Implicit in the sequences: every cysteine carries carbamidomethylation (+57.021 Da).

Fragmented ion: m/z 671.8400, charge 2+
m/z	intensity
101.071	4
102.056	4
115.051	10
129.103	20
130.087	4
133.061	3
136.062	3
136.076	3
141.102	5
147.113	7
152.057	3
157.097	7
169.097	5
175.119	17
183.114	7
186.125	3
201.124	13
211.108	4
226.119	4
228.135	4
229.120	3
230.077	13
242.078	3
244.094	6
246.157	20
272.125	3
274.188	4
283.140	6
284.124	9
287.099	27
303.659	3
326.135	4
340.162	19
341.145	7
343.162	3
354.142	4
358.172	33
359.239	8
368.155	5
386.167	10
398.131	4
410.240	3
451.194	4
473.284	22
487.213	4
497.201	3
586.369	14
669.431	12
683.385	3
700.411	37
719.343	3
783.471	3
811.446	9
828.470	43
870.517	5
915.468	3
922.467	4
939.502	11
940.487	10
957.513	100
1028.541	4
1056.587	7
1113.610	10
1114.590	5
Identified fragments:
* 101.071 = imm. Q
* 102.056 = imm. E
* 115.051 = b2+
* 129.103 = int GV-CO
* 157.097 = int GV
* 175.119 = y1+
* 201.124 = int VE-CO
* 211.108 = int VE-H2O
* 228.135 = int NL
* 229.120 = int VE
* 230.077 = b3+
* 246.157 = y2+
* 272.125 = int DGV
* 287.099 = b4+
* 358.172 = a5+
* 359.239 = y3+
* 368.155 = b5-H2O+
* 386.167 = b5+
* 473.284 = y4+
* 497.201 = b6-H2O+
* 586.369 = y5+
* 683.385 = y6-NH3+
* 700.411 = y6+
* 811.446 = y7-NH3+
* 828.470 = y7+
* 939.502 = y8-H2O+
* 940.487 = y8-NH3+
* 957.513 = y8+
* 1056.587 = y9+
* 1113.610 = y10+
Peptide: GGDGVEQNLNIAR
Probability correct: 99%
Modified residues: none
Monoisotopic mass: 1341.6637 Da
Mass error: +1.3 ppm
Intensity explained: 74%
Bonds covered: 11 of 12
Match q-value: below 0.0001
Precursor neutral mass: 1341.665 Da
Residues whose order the peaks leave open: none

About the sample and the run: The analysed material came from Burkholderia sp. H5.7(2011). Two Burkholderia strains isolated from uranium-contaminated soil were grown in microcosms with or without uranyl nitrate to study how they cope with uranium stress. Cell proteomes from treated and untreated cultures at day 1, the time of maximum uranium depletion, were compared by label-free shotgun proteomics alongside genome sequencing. Cell pellets lysed in SDS buffer with freeze-thaw and bead beating; SDS-PAGE lanes cut into four sections, in-gel trypsin digestion; nanoLC C18 60 min gradient, Q Exactive HF data-dependent MS/MS; three technical replicates. Recorded for this sample: strain: SRS-46; genome: SAMN08567954; material: cells; treatment: uranyl nitrate; dose: 1000 µM uranium; time: 1 day; medium: 4 M medium with 0.04% yeast extract. The digest was prepared with trypsin.